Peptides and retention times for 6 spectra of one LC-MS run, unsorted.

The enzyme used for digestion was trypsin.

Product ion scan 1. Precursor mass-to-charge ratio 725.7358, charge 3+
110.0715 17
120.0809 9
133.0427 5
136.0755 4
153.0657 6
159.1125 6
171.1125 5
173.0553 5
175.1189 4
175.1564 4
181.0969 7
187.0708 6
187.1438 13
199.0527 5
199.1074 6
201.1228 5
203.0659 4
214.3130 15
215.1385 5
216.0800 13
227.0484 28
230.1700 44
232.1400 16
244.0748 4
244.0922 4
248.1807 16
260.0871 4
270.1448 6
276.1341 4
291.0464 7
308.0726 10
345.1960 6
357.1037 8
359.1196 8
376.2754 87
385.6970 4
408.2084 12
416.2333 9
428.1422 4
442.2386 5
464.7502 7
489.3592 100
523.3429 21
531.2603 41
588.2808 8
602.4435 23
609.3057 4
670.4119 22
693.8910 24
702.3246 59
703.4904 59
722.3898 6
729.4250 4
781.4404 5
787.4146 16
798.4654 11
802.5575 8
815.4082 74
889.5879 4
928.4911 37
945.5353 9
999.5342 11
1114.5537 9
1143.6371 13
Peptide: [+229.1629]-DAN[+0.9840]GNLLADGDSVTIIK[+229.1629]
Certainty: 0.99
Labelled peaks: 376.2754 = y1, 489.3592 = y2, 602.4435 = y3, 703.4904 = y4, 802.5575 = y5, 889.5879 = y6, 345.1960 = b1, 416.2333 = b2, 531.2603 = b3, 588.2808 = b4, 702.3246 = b5, 815.4082 = b6, 928.4911 = b7, 999.5342 = b8, 1114.5537 = b9, 787.4146 = a6, 173.0553 = internal N[+0.9840]G, 187.0708 = internal AN[+0.9840], 187.1438 = internal TI-CO, 201.1228 = internal VT, 203.0659 = internal DS, 215.1385 = internal TI, 244.0922 = internal AN[+0.9840]G, 260.0871 = internal GDS, 359.1196 = internal ADGD, 230.1700 = intact tag
Eluted at 57.3 min

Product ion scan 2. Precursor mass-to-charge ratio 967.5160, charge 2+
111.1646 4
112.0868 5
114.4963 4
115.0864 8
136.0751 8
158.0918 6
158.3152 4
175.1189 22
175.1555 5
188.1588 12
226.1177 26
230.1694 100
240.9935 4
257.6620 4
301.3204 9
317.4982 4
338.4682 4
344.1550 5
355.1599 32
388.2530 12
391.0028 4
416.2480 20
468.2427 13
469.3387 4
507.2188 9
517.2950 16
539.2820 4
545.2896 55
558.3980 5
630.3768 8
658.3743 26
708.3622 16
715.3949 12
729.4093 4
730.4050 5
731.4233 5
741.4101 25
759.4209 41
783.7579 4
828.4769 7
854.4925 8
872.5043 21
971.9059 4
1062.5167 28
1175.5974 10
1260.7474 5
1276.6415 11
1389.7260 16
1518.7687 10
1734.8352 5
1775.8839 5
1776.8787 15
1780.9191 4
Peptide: [+229.1629]-WELTIPQELAYGER
Certainty: 0.99
Labelled peaks: 175.1189 = y1, 708.3622 = y6, 1062.5167 = y9, 1175.5974 = y10, 1276.6415 = y11, 1389.7260 = y12, 1518.7687 = y13, 416.2480 = b1, 545.2896 = b2, 658.3743 = b3, 759.4209 = b4, 872.5043 = b5, 158.0918 = y1-NH3, 344.1550 = y3-NH3, 507.2188 = y4-NH3, 741.4101 = b4-H2O, 854.4925 = b5-H2O, 388.2530 = a1, 517.2950 = a2, 630.3768 = a3, 731.4233 = a4, 226.1177 = internal PQ, 355.1599 = internal PQE, 468.2427 = internal IPQE, 539.2820 = internal PQELA, 112.0868 = imm. R-NH3, 136.0751 = imm. Y, 230.1694 = intact tag
Eluted at 66.5 min

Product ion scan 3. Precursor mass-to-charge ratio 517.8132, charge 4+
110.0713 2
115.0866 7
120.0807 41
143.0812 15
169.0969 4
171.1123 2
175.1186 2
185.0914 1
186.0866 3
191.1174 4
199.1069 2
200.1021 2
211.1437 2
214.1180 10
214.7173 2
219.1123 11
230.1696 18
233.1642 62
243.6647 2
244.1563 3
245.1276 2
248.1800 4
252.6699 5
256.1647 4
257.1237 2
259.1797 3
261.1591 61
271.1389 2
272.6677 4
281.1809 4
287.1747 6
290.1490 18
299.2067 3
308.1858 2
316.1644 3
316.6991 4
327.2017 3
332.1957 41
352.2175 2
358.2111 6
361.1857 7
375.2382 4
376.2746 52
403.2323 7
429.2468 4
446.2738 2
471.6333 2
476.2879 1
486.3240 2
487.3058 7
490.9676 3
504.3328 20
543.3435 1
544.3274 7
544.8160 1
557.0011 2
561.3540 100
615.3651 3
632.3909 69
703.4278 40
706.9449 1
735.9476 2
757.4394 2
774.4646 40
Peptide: [+229.1629]-TQM[+15.9949]AK[+229.1629]LFAAAGQK[+229.1629]
Certainty: 0.90
Labelled peaks: 376.2746 = y1, 504.3328 = y2, 252.6699 = y2^2, 561.3540 = y3, 281.1809 = y3^2, 632.3909 = y4, 316.6991 = y4^2, 703.4278 = y5, 352.2175 = y5^2, 774.4646 = y6, 486.3240 = y2-H2O, 487.3058 = y2-NH3, 244.1563 = y2-NH3^2, 543.3435 = y3-H2O, 544.3274 = y3-NH3, 272.6677 = y3-NH3^2, 615.3651 = y4-NH3, 308.1858 = y4-NH3^2, 757.4394 = y6-NH3, 115.0866 = internal AA-CO, 143.0812 = internal AA, 186.0866 = internal GQ, 191.1174 = internal FA-CO, 200.1021 = internal AAG, 214.1180 = internal AAA, 219.1123 = internal FA, 233.1642 = internal LF-CO, 257.1237 = internal AGQ, 261.1591 = internal LF, 271.1389 = internal AAAG, 290.1490 = internal FAA, 332.1957 = internal LFA, 361.1857 = internal FAAA, 403.2323 = internal LFAA, 120.0807 = imm. F, 230.1696 = intact tag
Eluted at 34.8 min

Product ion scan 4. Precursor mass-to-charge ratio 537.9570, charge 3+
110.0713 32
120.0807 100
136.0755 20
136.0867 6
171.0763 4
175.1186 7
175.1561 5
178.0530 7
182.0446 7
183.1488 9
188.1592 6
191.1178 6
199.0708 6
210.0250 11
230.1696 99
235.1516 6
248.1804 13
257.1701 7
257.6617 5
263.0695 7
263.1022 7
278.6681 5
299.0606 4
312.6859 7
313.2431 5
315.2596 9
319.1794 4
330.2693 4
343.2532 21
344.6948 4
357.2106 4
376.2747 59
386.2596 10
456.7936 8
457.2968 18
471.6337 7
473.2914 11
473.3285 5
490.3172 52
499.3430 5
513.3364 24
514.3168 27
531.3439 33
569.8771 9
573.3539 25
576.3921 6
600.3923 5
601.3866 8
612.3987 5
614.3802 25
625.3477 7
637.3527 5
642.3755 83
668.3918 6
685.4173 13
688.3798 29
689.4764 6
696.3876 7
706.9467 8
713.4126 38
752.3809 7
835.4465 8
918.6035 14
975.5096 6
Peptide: [+229.1629]-INGQAFDM[+15.9949]NK[+229.1629]
Certainty: 0.99
Labelled peaks: 376.2747 = y1, 490.3172 = y2, 637.3527 = y3, 319.1794 = y3^2, 752.3809 = y4, 343.2532 = b1, 457.2968 = b2, 514.3168 = b3, 642.3755 = b4, 713.4126 = b5, 975.5096 = b7, 473.2914 = y2-NH3, 573.3539 = y3-CH4SO, 688.3798 = y4-CH4SO, 835.4465 = y5-CH4SO, 625.3477 = b4-NH3, 696.3876 = b5-NH3, 315.2596 = a1, 614.3802 = a4, 685.4173 = a5, 263.0695 = internal DM[+15.9949], 263.1022 = internal FD, 120.0807 = imm. F, 230.1696 = intact tag
Eluted at 41.7 min

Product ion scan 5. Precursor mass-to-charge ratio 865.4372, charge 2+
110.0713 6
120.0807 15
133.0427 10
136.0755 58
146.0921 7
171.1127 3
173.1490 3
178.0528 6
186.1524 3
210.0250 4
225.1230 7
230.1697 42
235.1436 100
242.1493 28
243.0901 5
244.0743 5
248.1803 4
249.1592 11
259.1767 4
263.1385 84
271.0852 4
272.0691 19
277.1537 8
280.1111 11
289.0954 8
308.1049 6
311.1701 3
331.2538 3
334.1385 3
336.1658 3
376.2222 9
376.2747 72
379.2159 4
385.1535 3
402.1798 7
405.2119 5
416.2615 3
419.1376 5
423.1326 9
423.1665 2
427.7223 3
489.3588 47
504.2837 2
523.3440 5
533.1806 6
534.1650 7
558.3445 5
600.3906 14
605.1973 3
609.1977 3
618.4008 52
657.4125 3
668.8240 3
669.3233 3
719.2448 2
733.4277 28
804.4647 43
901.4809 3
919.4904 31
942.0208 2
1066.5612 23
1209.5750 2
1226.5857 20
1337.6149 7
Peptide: VYLQC[+57.0215]FDADELK[+229.1629]
Certainty: 0.99
Labelled peaks: 376.2747 = y1, 489.3588 = y2, 618.4008 = y3, 733.4277 = y4, 804.4647 = y5, 919.4904 = y6, 1066.5612 = y7, 1226.5857 = y8, 263.1385 = b2, 376.2222 = b3, 504.2837 = b4, 600.3906 = y3-H2O, 901.4809 = y6-H2O, 1337.6149 = y9-NH3, 668.8240 = y9-H2O^2, 235.1436 = a2, 242.1493 = internal LQ, 249.1592 = internal YL-CO, 277.1537 = internal YL, 280.1111 = internal C[+57.0215]F-CO, 289.0954 = internal QC[+57.0215], 308.1049 = internal C[+57.0215]F, 334.1385 = internal FDA, 402.1798 = internal LQC[+57.0215], 405.2119 = internal YLQ, 423.1326 = internal C[+57.0215]FD, 120.0807 = imm. F, 133.0427 = imm. C(cam), 136.0755 = imm. Y, 230.1697 = intact tag, 669.3233 = y9-H2O^2 iso1
Eluted at 54.2 min

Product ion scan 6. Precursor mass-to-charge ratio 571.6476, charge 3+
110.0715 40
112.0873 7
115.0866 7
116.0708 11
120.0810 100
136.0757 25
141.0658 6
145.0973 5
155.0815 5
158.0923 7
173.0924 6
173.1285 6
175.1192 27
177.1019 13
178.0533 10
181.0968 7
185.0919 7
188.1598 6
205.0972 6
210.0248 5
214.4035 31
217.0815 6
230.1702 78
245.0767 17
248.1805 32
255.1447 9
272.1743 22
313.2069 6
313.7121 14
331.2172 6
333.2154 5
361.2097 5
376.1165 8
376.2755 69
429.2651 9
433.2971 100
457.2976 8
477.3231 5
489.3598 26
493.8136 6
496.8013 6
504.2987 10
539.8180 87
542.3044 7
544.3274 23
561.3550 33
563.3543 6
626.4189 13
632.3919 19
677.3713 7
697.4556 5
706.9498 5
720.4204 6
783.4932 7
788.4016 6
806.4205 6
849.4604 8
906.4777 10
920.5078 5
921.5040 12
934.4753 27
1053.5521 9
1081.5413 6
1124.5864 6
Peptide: TVRGQYTAGFAQGK[+229.1629]
Certainty: 0.99
Labelled peaks: 376.2755 = y1, 433.2971 = y2, 561.3550 = y3, 632.3919 = y4, 542.3044 = b5, 806.4205 = b7, 934.4753 = b9, 1081.5413 = b10, 544.3274 = y3-NH3, 788.4016 = b7-H2O, 173.1285 = a2, 906.4777 = a9, 1053.5521 = a10, 112.0873 = imm. R-NH3, 120.0810 = imm. F, 136.0757 = imm. Y, 230.1702 = intact tag
Eluted at 34.1 min